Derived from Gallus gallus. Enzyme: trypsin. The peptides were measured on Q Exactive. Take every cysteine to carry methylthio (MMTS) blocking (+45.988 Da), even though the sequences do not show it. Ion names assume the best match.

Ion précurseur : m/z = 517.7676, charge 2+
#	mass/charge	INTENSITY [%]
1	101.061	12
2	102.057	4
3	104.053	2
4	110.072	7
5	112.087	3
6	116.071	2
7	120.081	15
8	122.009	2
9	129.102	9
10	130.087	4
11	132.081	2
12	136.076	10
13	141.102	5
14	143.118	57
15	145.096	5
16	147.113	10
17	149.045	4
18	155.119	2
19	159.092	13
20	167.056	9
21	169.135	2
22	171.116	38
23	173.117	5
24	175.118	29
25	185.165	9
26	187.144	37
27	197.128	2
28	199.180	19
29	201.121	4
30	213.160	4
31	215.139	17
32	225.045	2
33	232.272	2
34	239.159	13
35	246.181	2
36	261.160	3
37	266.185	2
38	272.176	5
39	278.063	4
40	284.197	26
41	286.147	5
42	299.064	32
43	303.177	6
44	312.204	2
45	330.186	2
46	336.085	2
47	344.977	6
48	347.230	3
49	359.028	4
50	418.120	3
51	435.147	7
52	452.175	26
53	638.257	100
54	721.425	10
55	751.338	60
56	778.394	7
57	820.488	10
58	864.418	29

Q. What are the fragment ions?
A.
175.118: y1 +R
303.177: y2 +Q
452.175: y3 +C
638.257: y4 +W
751.338: y5 +L
864.418: y6 +L
171.116: b2 +GL
284.197: b3 +L
286.147: y2-NH3
435.147: y3-NH3
266.185: b3-H2O
143.118: a2
278.063: internal-CQ
336.085: internal-WC
112.087: R-NH3 immonium
159.092: W immonium

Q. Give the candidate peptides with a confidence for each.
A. GLLLWCQR
Posterior probability: 0.99

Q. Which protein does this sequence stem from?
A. Alpha-actinin-1 (ACTN1, P05094), residues 150 to 157 (other genes whose proteins hold it: 4).

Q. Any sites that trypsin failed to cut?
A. None present.

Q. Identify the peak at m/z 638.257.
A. The peak at m/z 638.257 is y4: the last 4 residues (WCQR), charge 1+.